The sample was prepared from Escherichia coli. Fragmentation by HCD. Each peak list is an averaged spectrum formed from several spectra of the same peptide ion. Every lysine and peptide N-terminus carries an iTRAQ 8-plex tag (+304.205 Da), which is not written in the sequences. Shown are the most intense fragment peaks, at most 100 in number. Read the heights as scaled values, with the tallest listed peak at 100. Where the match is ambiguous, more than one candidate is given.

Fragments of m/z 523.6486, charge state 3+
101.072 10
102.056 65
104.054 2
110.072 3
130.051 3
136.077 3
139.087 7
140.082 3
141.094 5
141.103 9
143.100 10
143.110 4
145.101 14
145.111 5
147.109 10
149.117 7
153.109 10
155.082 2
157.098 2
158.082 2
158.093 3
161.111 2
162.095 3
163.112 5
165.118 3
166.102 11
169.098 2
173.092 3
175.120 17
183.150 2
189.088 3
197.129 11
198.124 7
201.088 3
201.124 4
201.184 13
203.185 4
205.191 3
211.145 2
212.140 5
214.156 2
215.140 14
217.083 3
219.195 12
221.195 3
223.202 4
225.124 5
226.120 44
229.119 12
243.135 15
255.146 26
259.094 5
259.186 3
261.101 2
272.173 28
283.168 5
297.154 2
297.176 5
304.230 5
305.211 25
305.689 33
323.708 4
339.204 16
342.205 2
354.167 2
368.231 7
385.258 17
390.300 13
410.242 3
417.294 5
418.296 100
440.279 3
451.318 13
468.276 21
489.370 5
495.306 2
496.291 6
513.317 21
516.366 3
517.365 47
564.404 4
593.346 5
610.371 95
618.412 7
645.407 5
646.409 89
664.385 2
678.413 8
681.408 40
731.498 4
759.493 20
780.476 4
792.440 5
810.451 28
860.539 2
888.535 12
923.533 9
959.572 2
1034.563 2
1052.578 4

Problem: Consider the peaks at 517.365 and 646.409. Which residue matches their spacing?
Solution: The separation is 129.044, consistent with glutamate (E) at residue mass 129.043.

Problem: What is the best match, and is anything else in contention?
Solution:
1. IVELEAPQLPR, 99%

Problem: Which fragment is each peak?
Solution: 418.30 (b1), 610.37 (y5), 646.41 (b3), 102.06 (imm. E), 517.37 (b2), 226.12 (int. PQ), 681.41 (y6), 305.69 (y5²⁺), 810.45 (y7), 272.17 (y2), 255.15 (y2-NH3), 305.21 (tag ion), 513.32 (y4), 759.49 (b4), 385.26 (y3), 175.12 (y1), 339.20 (int. PQL), 243.14 (int. EL), 215.14 (int. EL-CO), 390.30 (a1), 888.54 (b5), 229.12 (int. VE), 101.07 (imm. Q), 141.10 (int. AP-CO), 923.53 (y8), 618.41 (a3), 198.12 (int. PQ-CO), 368.23 (y3-NH3), 496.29 (y4-NH3), 489.37 (a2), 225.12 (int. EL-H2O), 792.44 (y7-H2O), 593.35 (y5-NH3), 297.18 (y5-NH3²⁺), 201.12 (int. VE-CO), 1052.58 (y9), 731.50 (a4), 173.09 (int. EA-CO), 158.09 (y1-NH3), 410.24 (int. APQL), 201.09 (int. EA), 169.10 (int. AP), 183.15 (int. LP-CO), 211.15 (int. LP), 495.31 (y4-H2O), 959.57 (b6), 1034.56 (y9-H2O), 664.39 (y6-NH3), 297.15 (int. APQ), 860.54 (a5), 342.21 (int. VEL)

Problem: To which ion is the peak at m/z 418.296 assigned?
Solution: m/z: 418.296 | Ion: b1 | Description: the first residue (I), charge 1+